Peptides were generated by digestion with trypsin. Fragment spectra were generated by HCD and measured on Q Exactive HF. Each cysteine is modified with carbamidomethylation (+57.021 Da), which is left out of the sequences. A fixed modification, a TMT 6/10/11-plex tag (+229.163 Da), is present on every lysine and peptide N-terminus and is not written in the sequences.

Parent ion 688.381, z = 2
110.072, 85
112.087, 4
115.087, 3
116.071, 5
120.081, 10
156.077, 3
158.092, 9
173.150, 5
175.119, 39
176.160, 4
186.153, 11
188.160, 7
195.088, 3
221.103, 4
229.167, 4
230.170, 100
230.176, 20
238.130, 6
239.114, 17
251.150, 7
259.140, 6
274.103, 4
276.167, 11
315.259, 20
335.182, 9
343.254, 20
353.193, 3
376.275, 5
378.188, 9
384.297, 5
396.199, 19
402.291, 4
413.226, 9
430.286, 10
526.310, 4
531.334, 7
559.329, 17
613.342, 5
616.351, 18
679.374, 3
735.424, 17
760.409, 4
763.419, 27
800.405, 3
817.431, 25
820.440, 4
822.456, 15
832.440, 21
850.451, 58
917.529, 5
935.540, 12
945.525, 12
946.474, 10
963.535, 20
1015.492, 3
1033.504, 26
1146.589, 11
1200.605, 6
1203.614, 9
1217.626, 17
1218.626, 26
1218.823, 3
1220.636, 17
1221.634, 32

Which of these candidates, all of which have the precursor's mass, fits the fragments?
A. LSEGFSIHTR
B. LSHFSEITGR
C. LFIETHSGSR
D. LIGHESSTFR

(A)
Matches among the b and y ions: 16 for A, 5 for B, 3 for C and 3 for D.

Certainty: 0.99
Assignments:
- 175.119: y1
- 276.167: y2
- 413.226: y3
- 526.310: y4
- 613.342: y5
- 760.409: y6
- 817.431: y7
- 946.474: y8
- 1033.504: y9
- 343.254: b1
- 430.286: b2
- 559.329: b3
- 616.351: b4
- 763.419: b5
- 850.451: b6
- 963.535: b7
- 158.092: y1-17
- 259.140: y2-17
- 396.199: y3-17
- 800.405: y7-17
- 1015.492: y9-18
- 832.440: b6-18
- 945.525: b7-18
- 315.259: a1
- 402.291: a2
- 531.334: a3
- 735.424: a5
- 822.456: a6
- 935.540: a7
- 679.374: prec-18(2+)
- 221.103: int(HT-18)
- 239.114: int(HT)
- 251.150: int(IH)
- 274.103: int(SEG)
- 110.072: imm(H)
- 112.087: imm(R-17)
- 120.081: imm(F)
- 230.170: cleaved tag